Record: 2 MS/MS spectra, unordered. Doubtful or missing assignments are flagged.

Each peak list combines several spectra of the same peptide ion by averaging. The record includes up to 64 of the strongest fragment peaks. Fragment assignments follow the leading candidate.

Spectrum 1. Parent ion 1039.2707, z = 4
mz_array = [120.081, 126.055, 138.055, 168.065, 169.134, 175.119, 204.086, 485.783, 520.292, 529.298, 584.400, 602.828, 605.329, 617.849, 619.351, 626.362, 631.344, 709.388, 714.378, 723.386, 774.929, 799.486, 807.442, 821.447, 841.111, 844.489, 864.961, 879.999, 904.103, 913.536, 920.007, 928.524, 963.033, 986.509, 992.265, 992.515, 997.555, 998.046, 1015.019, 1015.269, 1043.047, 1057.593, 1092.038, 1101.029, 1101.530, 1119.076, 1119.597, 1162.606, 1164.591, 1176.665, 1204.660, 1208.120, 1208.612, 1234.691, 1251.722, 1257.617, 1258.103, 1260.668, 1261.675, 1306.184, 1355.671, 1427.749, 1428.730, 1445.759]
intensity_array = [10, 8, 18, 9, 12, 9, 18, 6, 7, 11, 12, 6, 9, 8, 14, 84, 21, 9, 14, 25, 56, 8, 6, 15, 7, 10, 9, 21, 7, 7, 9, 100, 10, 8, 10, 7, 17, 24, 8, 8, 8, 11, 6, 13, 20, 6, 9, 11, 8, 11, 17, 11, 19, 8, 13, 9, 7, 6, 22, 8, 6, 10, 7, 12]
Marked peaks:
m/z 175.119: y1 +R
m/z 844.489: y8
m/z 1251.722: y12
m/z 626.362: y12(2+)
m/z 774.929: y15(2+) +PAE
m/z 879.999: y17(2+) +PL
m/z 928.524: y18(2+) +P
m/z 619.351: y18(3+)
m/z 1092.038: y20(2+) +C[+57.0215]S[+79.9663]
m/z 584.400: b4
m/z 799.486: b6 +SQ
m/z 913.536: b7 +N
m/z 485.783: b8(2+) +G
m/z 1057.593: b9 +S
m/z 529.298: b9(2+)
m/z 1204.660: b10 +F
m/z 602.828: b10(2+)
m/z 1261.675: b11 +G
m/z 631.344: b11(2+)
m/z 1445.759: b13 +PS
m/z 723.386: b13(2+)
m/z 821.447: b15(2+) +PV
m/z 864.961: b16(2+) +S
m/z 986.509: b19(2+) +GGE
m/z 1234.691: y12-17
m/z 617.849: y12-17(2+)
m/z 920.007: y18-17(2+)
m/z 963.033: y19-98(2+)
m/z 1043.047: y20-98(2+)
m/z 1164.591: y23-98(2+)
m/z 1208.120: y24-98(2+)
m/z 1306.184: y26-98(2+)
m/z 520.292: b9-18(2+)
m/z 1427.749: b13-18
m/z 1428.730: b13-17
m/z 714.378: b13-18(2+)
m/z 1101.029: b21-98(2+)
m/z 1176.665: a10
m/z 605.329: int PPLPAE
m/z 120.081: F immonium
m/z 1101.530: b21-98(2+) iso1
m/z 1208.612: y24-98(2+) iso1
Candidate: [+144.1021]-RGLLSQNGSFGPSPVSGGEC[+57.0215]S[+79.9663]PPLPAEPPGRPLSATLSR - very high

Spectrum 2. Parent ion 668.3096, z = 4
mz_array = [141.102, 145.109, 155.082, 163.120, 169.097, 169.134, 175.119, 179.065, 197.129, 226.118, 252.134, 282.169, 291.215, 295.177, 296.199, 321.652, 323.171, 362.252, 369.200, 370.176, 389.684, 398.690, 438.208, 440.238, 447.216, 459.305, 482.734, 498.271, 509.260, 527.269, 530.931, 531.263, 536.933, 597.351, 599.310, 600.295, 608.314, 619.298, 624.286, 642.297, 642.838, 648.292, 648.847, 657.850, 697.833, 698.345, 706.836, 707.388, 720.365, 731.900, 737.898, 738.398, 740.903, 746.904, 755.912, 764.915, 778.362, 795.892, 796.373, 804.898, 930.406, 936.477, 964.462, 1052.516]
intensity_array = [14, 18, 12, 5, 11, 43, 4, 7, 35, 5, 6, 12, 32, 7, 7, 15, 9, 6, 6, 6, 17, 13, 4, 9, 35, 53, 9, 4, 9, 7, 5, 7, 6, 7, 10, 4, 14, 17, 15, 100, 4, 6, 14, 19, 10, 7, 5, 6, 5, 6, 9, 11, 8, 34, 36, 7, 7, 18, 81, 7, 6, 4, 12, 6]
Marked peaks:
m/z 291.215: y1 +K[+144.1021]
m/z 362.252: y2 +A
m/z 459.305: y3 +P
m/z 282.169: b1 +[+144.1021]-H
m/z 369.200: b2 +S
m/z 440.238: b3 +A
m/z 527.269: b4 +S
m/z 642.297: b5 +D
m/z 321.652: b5(2+)
m/z 370.176: b6(2+) +P
m/z 796.373: b7 +G
m/z 398.690: b7(2+)
m/z 447.216: b8(2+) +P
m/z 964.462: b9 +A
m/z 482.734: b9(2+)
m/z 531.263: b10(2+) +P
m/z 624.286: b17(3+)
m/z 706.836: y12-98(2+)
m/z 804.898: y14-98(2+)
m/z 509.260: b4-18
m/z 778.362: b7-18
m/z 389.684: b7-18(2+)
m/z 438.208: b8-18(2+)
m/z 936.477: a9
m/z 141.102: int PA-28
m/z 155.082: int PG
m/z 169.097: int PA
m/z 169.134: int PV-28
m/z 197.129: int PV
m/z 226.118: int GPA
m/z 252.134: int PGP
m/z 296.199: int PVV
m/z 323.171: int PGPA
m/z 145.109: intact tag
Candidate: [+144.1021]-HSASDPGPAPVVNSSS[+79.9663]RSSS[+79.9663]PAK[+144.1021] - very low; or [+144.1021]-HSASDPGPAPVVNSS[+79.9663]SRSSS[+79.9663]PAK[+144.1021] - very low; or [+144.1021]-HSASDPGPAPVVNSSSRS[+79.9663]SS[+79.9663]PAK[+144.1021] - very low; or [+144.1021]-HSASDPGPAPVVNS[+79.9663]SSRSSS[+79.9663]PAK[+144.1021] - very low

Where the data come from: Biological source: Mus musculus. Fragmentation: HCD.